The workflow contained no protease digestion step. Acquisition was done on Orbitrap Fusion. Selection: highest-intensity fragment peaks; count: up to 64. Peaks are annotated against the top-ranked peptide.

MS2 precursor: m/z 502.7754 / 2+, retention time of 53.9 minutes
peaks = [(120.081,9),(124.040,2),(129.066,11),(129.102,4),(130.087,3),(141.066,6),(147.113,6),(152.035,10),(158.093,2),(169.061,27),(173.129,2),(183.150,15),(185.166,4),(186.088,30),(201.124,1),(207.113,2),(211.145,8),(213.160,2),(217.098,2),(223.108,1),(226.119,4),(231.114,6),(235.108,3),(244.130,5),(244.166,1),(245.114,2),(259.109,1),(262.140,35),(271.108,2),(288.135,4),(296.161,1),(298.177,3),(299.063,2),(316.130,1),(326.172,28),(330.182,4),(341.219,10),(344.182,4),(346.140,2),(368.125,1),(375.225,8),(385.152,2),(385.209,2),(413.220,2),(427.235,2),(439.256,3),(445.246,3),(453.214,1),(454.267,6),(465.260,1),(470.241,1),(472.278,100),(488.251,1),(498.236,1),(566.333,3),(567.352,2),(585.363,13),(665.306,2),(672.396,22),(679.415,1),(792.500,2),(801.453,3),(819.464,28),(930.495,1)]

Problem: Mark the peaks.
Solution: 120.081: imm. F | 129.102: y1-H2O | 130.087: y1-NH3 | 147.113: y1 | 158.093: a2 | 169.061: b2-NH3 | 173.129: int(SL-CO) | 183.150: int(LP-CO) | 186.088: b2 | 201.124: int(SL) | 207.113: int(FS-CO) | 211.145: int(LP) | 217.098: int(FS-H2O) | 235.108: int(FS) | 244.130: y2-H2O | 245.114: y2-NH3 | 262.140: y2 | 298.177: int(SLP) | 316.130: b3-NH3 | 326.172: int(PID) | 375.225: y3 | 439.256: int(LPID) | 445.246: int(FSLP) | 454.267: y4-H2O | 465.260: y8-H2O++ | 472.278: y4 | 567.352: y5-H2O | 585.363: y5 | 672.396: y6 | 801.453: y7-H2O | 819.464: y7 | 930.495: y8-NH3

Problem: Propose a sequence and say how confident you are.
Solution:
1. GQFSLPIDK: 0.99